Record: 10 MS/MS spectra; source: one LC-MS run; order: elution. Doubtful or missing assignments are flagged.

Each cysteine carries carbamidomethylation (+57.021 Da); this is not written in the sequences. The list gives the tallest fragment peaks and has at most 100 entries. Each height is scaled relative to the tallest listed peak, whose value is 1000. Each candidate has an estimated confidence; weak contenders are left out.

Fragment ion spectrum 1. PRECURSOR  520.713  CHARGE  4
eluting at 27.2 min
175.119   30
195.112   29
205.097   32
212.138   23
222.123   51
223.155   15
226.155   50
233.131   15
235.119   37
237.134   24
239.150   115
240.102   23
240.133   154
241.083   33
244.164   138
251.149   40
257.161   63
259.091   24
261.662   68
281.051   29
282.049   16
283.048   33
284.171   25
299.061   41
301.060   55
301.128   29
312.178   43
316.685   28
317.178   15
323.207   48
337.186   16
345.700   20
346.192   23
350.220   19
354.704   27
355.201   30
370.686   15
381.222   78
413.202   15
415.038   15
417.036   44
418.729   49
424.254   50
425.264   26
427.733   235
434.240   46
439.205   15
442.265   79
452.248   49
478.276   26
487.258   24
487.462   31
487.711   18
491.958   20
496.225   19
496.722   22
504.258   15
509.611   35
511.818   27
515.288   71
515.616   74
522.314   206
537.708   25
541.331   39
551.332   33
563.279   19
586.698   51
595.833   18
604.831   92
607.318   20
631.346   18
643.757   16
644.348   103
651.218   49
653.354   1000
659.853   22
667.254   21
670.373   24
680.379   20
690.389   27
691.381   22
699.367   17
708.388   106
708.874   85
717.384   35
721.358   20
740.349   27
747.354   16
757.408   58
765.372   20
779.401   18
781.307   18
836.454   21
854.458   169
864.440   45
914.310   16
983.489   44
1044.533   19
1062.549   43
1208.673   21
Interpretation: VHDHS[Phospho]EEEEEEQPLHR
Estimated confidence: 80%
Assigned peaks: 175.119 y1 | 237.134 b2 | 261.662 y4 2+ | 312.178 y2 | 317.178 y5-NH3 2+ | 425.264 y3 | 496.225 precursor-H3PO4 4+ | 522.314 y4 | 537.708 b9-H3PO4 2+ | 586.698 b9 2+ | 651.218 b10 2+ | 914.310 b7

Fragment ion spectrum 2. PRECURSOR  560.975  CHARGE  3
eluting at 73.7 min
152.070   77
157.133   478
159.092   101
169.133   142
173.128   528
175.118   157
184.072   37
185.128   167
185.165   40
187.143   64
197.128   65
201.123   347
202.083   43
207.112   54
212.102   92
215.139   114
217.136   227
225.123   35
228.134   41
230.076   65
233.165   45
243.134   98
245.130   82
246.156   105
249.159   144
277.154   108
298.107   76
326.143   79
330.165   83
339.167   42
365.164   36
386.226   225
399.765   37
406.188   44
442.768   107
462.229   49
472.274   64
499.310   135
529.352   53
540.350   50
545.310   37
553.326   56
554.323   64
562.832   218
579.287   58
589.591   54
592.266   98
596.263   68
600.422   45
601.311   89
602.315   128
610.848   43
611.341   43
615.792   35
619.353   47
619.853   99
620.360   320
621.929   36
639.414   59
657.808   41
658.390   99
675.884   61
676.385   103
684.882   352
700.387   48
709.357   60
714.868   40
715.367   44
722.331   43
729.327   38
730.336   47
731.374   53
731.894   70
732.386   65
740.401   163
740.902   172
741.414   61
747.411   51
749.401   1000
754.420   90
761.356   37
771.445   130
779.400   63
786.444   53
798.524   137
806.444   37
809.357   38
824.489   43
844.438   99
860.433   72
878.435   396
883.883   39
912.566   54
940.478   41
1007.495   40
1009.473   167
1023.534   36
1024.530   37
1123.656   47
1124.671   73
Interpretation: SLELNPN[Deamidated]NPTAILRK
Estimated confidence: 40%
Alternatives: SLELN[Deamidated]PNNPTAILRK (40%)
Localization is not certain.
Assigned peaks, assuming the first: 173.128 a2 | 201.123 b2 | 330.165 b3 | 399.765 y7 2+ | 562.832 y10 2+ | 600.422 y5 | 610.848 y11-H2O 2+ | 611.341 y11-NH3 2+ | 619.853 y11 2+ | 676.385 y12 2+ | 731.894 y13-H2O 2+ | 732.386 y13-NH3 2+ | 740.902 y13 2+ | 798.524 y7 | 912.566 y8

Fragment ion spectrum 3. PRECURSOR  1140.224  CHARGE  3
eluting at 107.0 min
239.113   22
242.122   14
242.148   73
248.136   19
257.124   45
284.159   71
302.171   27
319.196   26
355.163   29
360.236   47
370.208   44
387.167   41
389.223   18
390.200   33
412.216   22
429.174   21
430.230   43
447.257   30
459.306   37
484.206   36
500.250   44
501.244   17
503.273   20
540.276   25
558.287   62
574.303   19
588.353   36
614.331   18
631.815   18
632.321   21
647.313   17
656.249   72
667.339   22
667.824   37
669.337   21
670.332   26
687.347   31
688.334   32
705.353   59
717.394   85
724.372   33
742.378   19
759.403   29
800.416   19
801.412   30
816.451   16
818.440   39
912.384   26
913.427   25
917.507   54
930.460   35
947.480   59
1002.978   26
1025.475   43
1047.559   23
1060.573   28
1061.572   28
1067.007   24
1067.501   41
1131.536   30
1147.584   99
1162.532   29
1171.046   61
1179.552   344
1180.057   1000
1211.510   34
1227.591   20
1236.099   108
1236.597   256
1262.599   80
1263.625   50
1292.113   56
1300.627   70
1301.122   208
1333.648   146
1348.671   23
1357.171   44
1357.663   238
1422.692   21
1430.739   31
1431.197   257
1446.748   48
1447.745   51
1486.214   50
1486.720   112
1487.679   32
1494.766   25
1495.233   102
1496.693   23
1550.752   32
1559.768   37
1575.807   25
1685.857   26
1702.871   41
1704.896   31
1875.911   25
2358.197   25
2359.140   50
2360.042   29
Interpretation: STLQQFLELPQEEGDQQ[Deamidated]IADTETVEEVKGR
Estimated confidence: 65%
Alternatives: STLQQFLELPQEEGDQ[Deamidated]QIADTETVEEVKGR (15%)
Localization is not certain.
Assigned peaks, assuming the first: 257.124 int(QQ) | 284.159 b3-H2O | 302.171 b3 | 355.163 int(PQE) | 360.236 y3 | 370.208 int(LQQ) | 389.223 int(QFL) | 412.216 b4-H2O | 430.230 b4 | 459.306 y4 | 484.206 int(PQEE) | 540.276 b5-H2O | 558.287 b5 | 574.303 y10 2+ | 588.353 y5 | 631.815 y11 2+ | 632.321 y11 2+ isotope | 667.339 y12 2+ | 687.347 b6-H2O | 688.334 b6-NH3 | 705.353 b6 | 717.394 y6 | 800.416 b7-H2O | 801.412 b7-NH3 | 816.451 y7 | 818.440 b7 | 917.507 y8 | 930.460 b8-NH3 | 947.480 b8 | 1002.978 y18 2+ | 1060.573 b9 | 1061.572 b9 isotope | 1067.501 y19 2+ | 1131.536 y20 2+ | 1147.584 y10 | 1171.046 y21-H2O 2+ | 1180.057 y21 2+ | 1227.591 y22-H2O 2+ | 1236.597 y22 2+ | 1262.599 y11 | 1292.113 y23-H2O 2+ | 1301.122 y23 2+ | 1333.648 y12 | 1348.671 y24-H2O 2+ | 1357.663 y24 2+ | 1422.692 y25-NH3 2+ | 1431.197 y25 2+ | 1446.748 y13 | 1447.745 y13 isotope | 1486.214 y26-H2O 2+ | 1486.720 y26-NH3 2+ | 1495.233 y26 2+ | 1550.752 y27-NH3 2+ | 1575.807 y14 | 1685.857 y15-H2O | 1875.911 y17

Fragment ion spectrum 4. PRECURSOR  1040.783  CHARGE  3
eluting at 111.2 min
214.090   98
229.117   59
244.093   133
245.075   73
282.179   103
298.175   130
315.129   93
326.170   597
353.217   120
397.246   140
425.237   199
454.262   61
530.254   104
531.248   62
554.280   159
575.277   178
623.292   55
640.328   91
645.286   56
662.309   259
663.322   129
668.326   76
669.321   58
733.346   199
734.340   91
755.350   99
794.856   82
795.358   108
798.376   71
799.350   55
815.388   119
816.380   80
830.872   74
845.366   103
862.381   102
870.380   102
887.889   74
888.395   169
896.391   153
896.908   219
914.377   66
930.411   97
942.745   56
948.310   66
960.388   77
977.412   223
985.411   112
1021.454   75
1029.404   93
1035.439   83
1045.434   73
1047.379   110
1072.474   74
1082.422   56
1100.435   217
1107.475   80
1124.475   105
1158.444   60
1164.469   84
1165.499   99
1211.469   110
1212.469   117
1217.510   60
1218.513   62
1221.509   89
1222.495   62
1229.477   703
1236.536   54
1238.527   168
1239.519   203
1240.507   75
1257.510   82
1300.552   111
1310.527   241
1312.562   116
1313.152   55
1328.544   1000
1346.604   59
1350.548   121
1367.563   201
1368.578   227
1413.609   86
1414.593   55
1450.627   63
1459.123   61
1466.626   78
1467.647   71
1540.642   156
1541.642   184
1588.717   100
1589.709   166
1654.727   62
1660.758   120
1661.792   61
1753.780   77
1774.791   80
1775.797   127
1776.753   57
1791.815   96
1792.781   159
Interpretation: APLATGEDDDDEVPDLVENFDEASKNEAN via the M+1 peak
Estimated confidence: 85%
Monoisotopic mass: 3118.3375 Da | Order not fixed by the main ion series: A1-L3, G6-E7, P14-D15, K25-N29
Assigned peaks: 229.117 int(EV) | 244.093 int(EN) | 245.075 int(ED) | 282.179 b3 | 315.129 y3-H2O | 326.170 int(EVP) | 353.217 b4 | 425.237 int(VPDL) | 454.262 b5 | 554.280 int(PDLVE) | 575.277 y5 | 640.328 b7 | 645.286 y6-NH3 | 662.309 y6 | 668.326 int(PDLVEN) | 733.346 y7 | 755.350 b8 | 845.366 y8-NH3 | 862.381 y8 | 870.380 b9 | 887.889 y16-NH3 2+ | 888.395 y16-NH3 2+ isotope | 896.391 y16 2+ | 960.388 y9-NH3 | 977.412 y9 | 985.411 b10 | 1082.422 b11-H2O | 1100.435 b11 | 1124.475 y10 | 1211.469 b12-H2O | 1212.469 b12-H2O isotope | 1221.509 y11-NH3 | 1229.477 b12 | 1238.527 y11 | 1240.507 y22 2+ | 1300.552 a13 | 1310.527 b13-H2O | 1328.544 b13 | 1350.548 y12-NH3 | 1367.563 y12 | 1368.578 y12 isotope | 1466.626 y13 | 1540.642 b15 | 1541.642 b15 isotope | 1774.791 y16-NH3 | 1775.797 y16-NH3 isotope | 1791.815 y16

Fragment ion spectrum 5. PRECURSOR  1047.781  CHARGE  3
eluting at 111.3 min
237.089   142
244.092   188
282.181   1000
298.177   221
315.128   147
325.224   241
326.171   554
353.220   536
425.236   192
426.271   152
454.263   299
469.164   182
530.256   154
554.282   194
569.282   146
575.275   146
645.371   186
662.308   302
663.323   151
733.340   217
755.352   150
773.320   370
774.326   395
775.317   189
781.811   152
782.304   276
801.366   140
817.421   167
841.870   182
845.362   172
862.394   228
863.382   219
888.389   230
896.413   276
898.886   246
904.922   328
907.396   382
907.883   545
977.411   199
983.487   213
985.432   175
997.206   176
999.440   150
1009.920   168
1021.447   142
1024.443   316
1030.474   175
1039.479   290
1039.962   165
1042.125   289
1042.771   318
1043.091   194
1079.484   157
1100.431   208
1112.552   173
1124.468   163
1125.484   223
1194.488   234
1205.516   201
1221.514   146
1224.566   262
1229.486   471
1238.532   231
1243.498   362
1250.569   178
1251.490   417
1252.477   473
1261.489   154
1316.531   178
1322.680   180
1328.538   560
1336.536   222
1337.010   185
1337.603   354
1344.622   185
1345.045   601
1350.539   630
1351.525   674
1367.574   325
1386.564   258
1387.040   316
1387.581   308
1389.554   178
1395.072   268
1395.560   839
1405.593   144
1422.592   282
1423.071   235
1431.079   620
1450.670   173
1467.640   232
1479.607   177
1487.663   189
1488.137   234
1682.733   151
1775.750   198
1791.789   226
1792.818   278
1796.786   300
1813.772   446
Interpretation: APLATGEDDDDEVPDLVENFDEASKNEAN with a sodium ion in place of a proton (+21.982 Da) (unlocalised)
Estimated confidence: 90%
Assigned peaks: 282.181 b3 | 315.128 y3-H2O | 325.224 a4 | 326.171 int(EVP) | 353.220 b4 | 425.236 int(VPDL) | 426.271 a5 | 454.263 b5 | 575.275 y5 | 662.308 y6 | 733.340 y7 | 755.352 b8 | 801.366 y14 2+ | 845.362 y8-NH3 | 862.394 y8 | 898.886 y16-NH3 2+ | 907.396 y16 2+ | 977.411 y9 | 1021.447 y18 2+ | 1042.125 precursor-NH3 3+ | 1100.431 b11 | 1124.468 y10 | 1221.514 y11-NH3 | 1229.486 b12 | 1238.532 y11 | 1251.490 y22 2+ | 1328.538 b13 | 1386.564 y25-NH3 2+ | 1389.554 y12 | 1395.072 y25 2+ | 1796.786 y16-NH3 | 1813.772 y16

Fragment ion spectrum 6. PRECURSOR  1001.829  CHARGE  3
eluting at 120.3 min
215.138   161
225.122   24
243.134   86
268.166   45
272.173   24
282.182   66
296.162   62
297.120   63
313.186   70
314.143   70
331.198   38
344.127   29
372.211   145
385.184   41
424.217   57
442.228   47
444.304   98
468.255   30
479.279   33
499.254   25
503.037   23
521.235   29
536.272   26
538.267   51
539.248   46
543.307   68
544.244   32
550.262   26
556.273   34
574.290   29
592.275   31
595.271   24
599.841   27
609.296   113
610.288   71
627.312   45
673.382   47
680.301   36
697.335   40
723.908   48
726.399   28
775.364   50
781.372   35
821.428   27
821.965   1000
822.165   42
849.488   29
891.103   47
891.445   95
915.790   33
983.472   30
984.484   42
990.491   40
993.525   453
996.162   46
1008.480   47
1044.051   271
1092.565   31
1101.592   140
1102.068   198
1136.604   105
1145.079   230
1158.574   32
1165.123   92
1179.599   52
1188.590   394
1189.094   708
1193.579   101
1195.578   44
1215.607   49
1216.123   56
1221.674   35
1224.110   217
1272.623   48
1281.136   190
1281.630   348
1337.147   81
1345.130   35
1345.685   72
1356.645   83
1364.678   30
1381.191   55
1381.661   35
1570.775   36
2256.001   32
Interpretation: ELAQNASSDTPMDPVTFIQTLPSDLRR via the M+1 peak
Estimated confidence: 90%
Monoisotopic mass: 3001.4815 Da | Order not fixed by the main ion series: E1-L2, A3-Q4, S8-D9, P11-D13, P14-V15, F17-I18, T20-L21, P22-D24, L25-R27
Assigned peaks: 215.138 a2 | 225.122 b2-H2O | 243.134 b2 | 296.162 b3-H2O | 313.186 int(LAQ) | 314.143 int(AQN) | 344.127 int(PMD) | 372.211 y6 2+ | 385.184 int(AQNA) | 424.217 b4-H2O | 442.228 b4 | 444.304 y3 | 479.279 y8 2+ | 538.267 b5-H2O | 539.248 b5-NH3 | 543.307 y9 2+ | 556.273 b5 | 609.296 b6-H2O | 610.288 b6-NH3 | 627.312 b6 | 673.382 y11 2+ | 723.908 y12 2+ | 821.965 y14 2+ | 993.525 y17 2+ | 1044.051 y18 2+ | 1092.565 y19-H2O 2+ | 1145.079 y20 2+ | 1179.599 y21-H2O 2+ | 1188.590 y21 2+ | 1189.094 y21 2+ isotope | 1215.607 y22-NH3 2+ | 1224.110 y22 2+ | 1272.623 y23-NH3 2+ | 1281.136 y23 2+ | 1281.630 y23 2+ isotope

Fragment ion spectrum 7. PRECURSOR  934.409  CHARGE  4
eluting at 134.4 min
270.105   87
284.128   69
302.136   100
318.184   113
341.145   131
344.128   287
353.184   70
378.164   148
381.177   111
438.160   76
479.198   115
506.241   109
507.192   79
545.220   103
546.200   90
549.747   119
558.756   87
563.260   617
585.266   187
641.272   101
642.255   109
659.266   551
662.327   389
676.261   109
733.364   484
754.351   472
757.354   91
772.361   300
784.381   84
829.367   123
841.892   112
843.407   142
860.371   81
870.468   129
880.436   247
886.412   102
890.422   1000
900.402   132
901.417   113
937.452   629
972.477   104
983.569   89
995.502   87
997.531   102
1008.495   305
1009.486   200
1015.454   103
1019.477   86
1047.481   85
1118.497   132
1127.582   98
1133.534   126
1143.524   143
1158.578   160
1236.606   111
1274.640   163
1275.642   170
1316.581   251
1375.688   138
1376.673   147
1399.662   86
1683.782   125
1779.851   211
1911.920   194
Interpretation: QADCALLGGETAEMPDMYPPGEYDLAGFAVGAMER via the M+2 peak
Estimated confidence: 99%
Monoisotopic mass: 3731.6252 Da | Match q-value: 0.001 | Order not fixed by the main ion series: Q1-A5, T11-E13, P15-Y18, P20-E22, D24-L25, A32-R35
Assigned peaks: 302.136 int(ETA) | 318.184 int(FAV) | 344.128 int(MPD) | 381.177 int(PPGE) | 506.241 y4 | 507.192 int(PDMY) | 546.200 b5 | 563.260 y5 | 641.272 b6-H2O | 642.255 b6-NH3 | 659.266 int(PPGEYD) | 662.327 y6 | 733.364 y7 | 754.351 b7-H2O | 772.361 b7 | 841.892 y16 2+ | 880.436 y8 | 886.412 b9 | 890.422 y17 2+ | 937.452 y9 | 1008.495 y10 | 1015.454 b10 | 1143.524 y21 2+ | 1236.606 y12 | 1316.581 b13 | 1399.662 y13 | 1779.851 y17

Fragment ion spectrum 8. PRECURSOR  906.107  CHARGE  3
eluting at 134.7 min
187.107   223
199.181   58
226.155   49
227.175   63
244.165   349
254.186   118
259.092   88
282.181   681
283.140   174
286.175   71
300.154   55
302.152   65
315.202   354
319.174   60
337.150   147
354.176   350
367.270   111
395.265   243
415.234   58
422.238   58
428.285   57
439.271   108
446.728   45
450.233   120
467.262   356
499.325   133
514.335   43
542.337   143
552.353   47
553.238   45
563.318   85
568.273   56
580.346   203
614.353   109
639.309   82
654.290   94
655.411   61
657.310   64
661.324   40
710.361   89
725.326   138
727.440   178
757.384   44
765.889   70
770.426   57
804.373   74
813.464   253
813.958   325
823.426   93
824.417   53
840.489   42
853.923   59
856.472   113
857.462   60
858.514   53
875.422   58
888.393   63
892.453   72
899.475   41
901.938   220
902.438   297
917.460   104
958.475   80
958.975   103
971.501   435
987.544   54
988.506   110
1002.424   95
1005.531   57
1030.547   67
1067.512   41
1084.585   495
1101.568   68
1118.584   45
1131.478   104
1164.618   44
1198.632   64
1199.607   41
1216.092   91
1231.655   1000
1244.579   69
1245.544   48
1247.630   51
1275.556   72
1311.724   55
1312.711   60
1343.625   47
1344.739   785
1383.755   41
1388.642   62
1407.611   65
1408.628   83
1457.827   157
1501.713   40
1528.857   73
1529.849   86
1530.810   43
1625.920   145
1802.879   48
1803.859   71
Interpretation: SVVPGGGAVEAALSIYLENYATSM[Oxidation]GSR via the M+1 peak
Estimated confidence: 45%
Assigned peaks: 187.107 b2 | 286.175 b3 | 302.152 y3-NH3 | 319.174 y3 | 422.238 b5-H2O | 553.238 y5 | 654.290 y6 | 661.324 y7-CH4SO | 725.326 y7 | 804.373 y14 2+ | 888.393 y8 | 1002.424 y9 | 1131.478 y10 | 1244.579 y11 | 1343.625 y12-CH4SO | 1407.611 y12

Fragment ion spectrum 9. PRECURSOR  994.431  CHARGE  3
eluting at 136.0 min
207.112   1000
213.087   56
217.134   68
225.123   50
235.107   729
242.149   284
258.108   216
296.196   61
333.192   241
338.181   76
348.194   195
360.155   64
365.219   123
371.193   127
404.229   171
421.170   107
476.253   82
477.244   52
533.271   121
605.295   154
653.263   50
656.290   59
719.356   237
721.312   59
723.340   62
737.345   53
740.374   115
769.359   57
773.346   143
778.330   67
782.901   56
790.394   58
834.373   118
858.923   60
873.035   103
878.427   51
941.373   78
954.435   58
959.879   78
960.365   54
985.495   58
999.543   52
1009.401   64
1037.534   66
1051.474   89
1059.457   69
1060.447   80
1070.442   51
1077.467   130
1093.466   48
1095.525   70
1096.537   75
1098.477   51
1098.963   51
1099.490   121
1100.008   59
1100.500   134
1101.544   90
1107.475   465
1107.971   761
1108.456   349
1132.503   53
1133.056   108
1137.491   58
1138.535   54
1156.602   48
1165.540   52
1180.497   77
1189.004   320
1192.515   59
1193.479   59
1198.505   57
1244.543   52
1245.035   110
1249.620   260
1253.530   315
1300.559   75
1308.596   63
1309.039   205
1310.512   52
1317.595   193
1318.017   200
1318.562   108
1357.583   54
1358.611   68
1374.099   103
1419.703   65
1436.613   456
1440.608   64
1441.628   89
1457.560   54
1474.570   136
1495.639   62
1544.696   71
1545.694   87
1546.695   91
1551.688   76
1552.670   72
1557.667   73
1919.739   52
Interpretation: SFIQEYPVVSIEDPFDQDDWEAWK plus a calcium ion in place of two protons (+37.947 Da), site not determined
Estimated confidence: 90%
Assigned peaks: 207.112 a2 | 213.087 int(DP) | 235.107 b2 | 242.149 int(IQ) | 258.108 int(QE) | 296.196 int(PVV) | 333.192 y2 | 348.194 b3 | 360.155 int(DPF) | 371.193 int(IQE) | 404.229 y3 | 421.170 int(QEY) | 476.253 b4 | 533.271 y4 | 605.295 b5 | 719.356 y5 | 834.373 y6 | 959.879 y15 2+ | 1009.401 y16 2+ | 1059.457 y8-H2O | 1060.447 y8-NH3 | 1077.467 y8 | 1098.477 y18-H2O 2+ | 1098.963 y18-NH3 2+ | 1107.475 y18 2+ | 1107.971 y18 2+ isotope | 1180.497 y19-NH3 2+ | 1189.004 y19 2+ | 1253.530 y20 2+ | 1309.039 y21-NH3 2+ | 1374.099 y22 2+ | 1436.613 y11 | 1545.694 b13 | 1546.695 b13 isotope

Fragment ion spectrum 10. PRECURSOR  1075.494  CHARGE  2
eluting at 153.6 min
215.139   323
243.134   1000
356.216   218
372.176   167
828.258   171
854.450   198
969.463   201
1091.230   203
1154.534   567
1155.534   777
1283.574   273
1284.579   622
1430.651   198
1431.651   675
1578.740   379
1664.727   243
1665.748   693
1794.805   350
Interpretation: no confident match

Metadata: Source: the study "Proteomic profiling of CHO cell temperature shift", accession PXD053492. The specimen is from Cricetulus griseus. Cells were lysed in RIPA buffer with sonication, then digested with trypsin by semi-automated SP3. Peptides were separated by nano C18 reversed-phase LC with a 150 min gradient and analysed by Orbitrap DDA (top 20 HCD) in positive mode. Proteins were digested with trypsin. Which instrument and fragmentation? Orbitrap Eclipse and HCD.